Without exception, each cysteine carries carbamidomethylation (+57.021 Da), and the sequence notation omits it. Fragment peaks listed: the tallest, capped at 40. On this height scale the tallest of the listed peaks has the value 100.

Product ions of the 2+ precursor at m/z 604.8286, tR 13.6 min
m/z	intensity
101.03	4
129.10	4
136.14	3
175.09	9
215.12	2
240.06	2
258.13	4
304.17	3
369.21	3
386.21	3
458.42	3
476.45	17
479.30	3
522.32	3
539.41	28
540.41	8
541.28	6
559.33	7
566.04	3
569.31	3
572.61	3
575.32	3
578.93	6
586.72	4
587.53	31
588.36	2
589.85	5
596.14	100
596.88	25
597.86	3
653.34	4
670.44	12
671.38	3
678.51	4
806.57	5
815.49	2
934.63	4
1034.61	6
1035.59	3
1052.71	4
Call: QEQQRPPLGR
Estimated confidence: confident
Modifications: none; Molecular formula: C50H85N19O16; Precursor error: +0.4 ppm; Share of listed intensity explained: 63%; Cleavages seen: 4 of 9; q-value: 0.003; Protein's organism: Toxoplasma gondii
Assignments: y1 175.09, y2-17 215.12, b2 258.13, b3-17 369.21, b3 386.21, y8^2 476.45, y5-17 522.32, y5 539.41, y5+i 540.41, p-18^2 596.14, b5-17 653.34, b5 670.44, b5+i 671.38, y6-17 678.51, y7-17 806.57, y8-17 934.63, b9 1034.61, b9+i 1035.59

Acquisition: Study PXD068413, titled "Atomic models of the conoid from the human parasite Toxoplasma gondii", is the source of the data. The sample was taken from Toxoplasma gondii. Digestion: trypsin. Note that the instrument was Orbitrap Eclipse. The fragment scans are low resolution (about ±0.5 m/z).